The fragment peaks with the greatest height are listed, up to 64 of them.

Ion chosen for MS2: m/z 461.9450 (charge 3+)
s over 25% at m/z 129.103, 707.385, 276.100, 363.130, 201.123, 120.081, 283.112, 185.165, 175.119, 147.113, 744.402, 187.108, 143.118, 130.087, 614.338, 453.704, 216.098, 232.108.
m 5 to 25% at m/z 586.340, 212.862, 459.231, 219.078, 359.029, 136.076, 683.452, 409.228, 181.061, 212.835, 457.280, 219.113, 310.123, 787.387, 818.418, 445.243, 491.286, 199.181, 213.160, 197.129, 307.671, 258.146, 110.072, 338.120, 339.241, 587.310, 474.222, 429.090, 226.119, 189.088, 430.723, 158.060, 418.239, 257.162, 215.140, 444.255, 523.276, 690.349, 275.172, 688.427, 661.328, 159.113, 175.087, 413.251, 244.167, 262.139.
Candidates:
#1 VLSEGSKPVLVQK (very likely)
PTMs: none | Calculated mass: 1382.8133 Da | Explained intensity: 21% | Backbone bonds with an ion: 5 of 12 | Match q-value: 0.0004 | Protein: Platelet glycoprotein 4 (cd36, Q6DHC7) | Protein's organism: Danio rerio | Residues the ladder does not order: V1-L2, S3-K7, P8-V9, L10-V11
Peak labels: y1 +K at 147.113 | y2 +Q at 275.172 | y4^2+ +LV at 244.167 | y6 +PV at 683.452 | y11^2+ at 586.340 | b2 +VL at 213.160 | y1-H2O at 129.103 | y1-NH3 at 130.087 | y2-H2O at 257.162 | y2-NH3 at 258.146 | a2 at 185.165

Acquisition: Sample origin: Danio rerio. Recorded for this sample: material: gastrointestinal tract. Cleaved with trypsin. The spectra come from Q Exactive HF, and fragmentation was by HCD.